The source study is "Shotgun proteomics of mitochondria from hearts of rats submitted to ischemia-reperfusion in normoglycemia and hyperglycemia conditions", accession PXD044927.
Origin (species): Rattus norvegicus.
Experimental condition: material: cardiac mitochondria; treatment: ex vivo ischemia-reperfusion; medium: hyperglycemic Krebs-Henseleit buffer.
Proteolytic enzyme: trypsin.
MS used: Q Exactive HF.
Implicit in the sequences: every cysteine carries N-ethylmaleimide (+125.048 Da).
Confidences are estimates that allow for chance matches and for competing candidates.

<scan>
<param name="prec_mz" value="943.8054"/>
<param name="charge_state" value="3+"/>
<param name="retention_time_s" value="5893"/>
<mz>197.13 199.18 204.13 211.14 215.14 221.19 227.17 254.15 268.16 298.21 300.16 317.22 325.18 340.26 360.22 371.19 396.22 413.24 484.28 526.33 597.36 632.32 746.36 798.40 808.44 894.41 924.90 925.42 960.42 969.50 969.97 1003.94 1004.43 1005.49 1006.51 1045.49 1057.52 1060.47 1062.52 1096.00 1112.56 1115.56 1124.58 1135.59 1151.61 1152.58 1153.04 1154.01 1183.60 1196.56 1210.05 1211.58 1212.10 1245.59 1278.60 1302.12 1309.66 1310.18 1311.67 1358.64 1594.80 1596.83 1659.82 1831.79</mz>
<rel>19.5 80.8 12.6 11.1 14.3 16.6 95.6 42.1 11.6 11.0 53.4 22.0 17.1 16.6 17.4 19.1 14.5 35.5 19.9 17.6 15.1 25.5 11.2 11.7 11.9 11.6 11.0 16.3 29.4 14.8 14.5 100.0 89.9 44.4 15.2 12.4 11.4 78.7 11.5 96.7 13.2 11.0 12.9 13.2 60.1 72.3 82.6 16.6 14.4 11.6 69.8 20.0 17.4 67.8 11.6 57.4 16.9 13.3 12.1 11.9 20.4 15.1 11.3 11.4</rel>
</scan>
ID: LLIADLAISACEFMFEETRNYVR 0.99
Chemical formula: C127H197N31O38S2; Calculated mass: 2828.3877 Da; Mass error: +2.3 ppm; Share of listed intensity explained: 49%; Source protein: Long-chain specific acyl-CoA dehydrogenase, mitochondrial (Acadl, P15650); Location: 293-315; Species: Rattus norvegicus; Neutral mass: 2828.394 Da; Order not fixed by the main ion series: C11-E12, F13-E17, T18-Y21, V22-R23
Assigned peaks: 1003.94 y15++, 1096.00 y17++, 227.17 b2, 199.18 a2, 1060.47 y16++, 1210.05 y19++, 1245.59 y20++, 1302.12 y21++, 300.16 internal IAD, 413.24 internal LIAD, 960.42 y14++, 371.19 internal ADLA, 526.33 b5, 340.26 b3, 808.44 y6, 1358.64 y22++, 1278.60 b21++, 1196.56 y9-NH3, 1831.79 y13-NH3, 746.36 y11++, 924.90 y13++, 298.21 internal LIA